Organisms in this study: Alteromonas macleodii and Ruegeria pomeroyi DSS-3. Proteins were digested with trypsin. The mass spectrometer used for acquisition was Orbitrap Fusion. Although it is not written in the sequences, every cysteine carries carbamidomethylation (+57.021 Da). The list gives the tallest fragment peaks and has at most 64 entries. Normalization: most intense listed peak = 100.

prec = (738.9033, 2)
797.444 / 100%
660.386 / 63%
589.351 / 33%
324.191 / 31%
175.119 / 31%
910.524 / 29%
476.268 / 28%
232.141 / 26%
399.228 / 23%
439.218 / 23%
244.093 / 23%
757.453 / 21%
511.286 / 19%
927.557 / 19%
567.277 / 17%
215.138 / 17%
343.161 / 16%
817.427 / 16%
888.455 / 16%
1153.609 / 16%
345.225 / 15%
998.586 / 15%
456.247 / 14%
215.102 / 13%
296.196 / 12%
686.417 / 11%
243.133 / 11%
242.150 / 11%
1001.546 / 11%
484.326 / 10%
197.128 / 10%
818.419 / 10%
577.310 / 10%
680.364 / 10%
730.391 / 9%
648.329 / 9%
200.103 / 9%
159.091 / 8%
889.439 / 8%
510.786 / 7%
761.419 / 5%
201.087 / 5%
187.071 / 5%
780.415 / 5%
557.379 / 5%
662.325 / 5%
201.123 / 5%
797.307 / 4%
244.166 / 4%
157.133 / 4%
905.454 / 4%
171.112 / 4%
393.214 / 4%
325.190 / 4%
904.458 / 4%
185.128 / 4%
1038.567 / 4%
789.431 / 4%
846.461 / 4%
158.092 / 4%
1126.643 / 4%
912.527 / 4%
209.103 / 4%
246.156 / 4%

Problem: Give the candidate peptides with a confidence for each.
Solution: [-17.0265]-QLVDQLHALMIGR (confident, 99%)

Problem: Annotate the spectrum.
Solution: [(797.444, "y7"), (660.386, "y6"), (589.351, "y5"), (324.191, "b3"), (175.119, "y1"), (910.524, "y8"), (476.268, "y4"), (232.141, "y2"), (399.228, "y7++"), (439.218, "b4"), (244.093, "internal DQ"), (511.286, "y9-NH3++"), (567.277, "b5"), (343.161, "internal VDQ"), (817.427, "b7"), (888.455, "b8"), (1153.609, "y10"), (345.225, "y3"), (456.247, "internal LVDQ"), (215.102, "internal VD"), (296.196, "a3"), (242.150, "internal QL"), (1001.546, "b9"), (197.128, "a2"), (577.310, "y10++"), (680.364, "b6"), (730.391, "precursor-NH3++"), (780.415, "y7-NH3"), (157.133, "internal AL-CO"), (171.112, "internal IG"), (185.128, "internal AL"), (1038.567, "y9"), (158.092, "y1-NH3"), (209.103, "internal HA")]
Probable second peptide in the scan: LEPGHLEQLAQAGIAEVIVAR (3+, m/z 738.75): b2 243.133, y2 246.156, y5 557.379, y6 686.417, y7 757.453, y9 927.557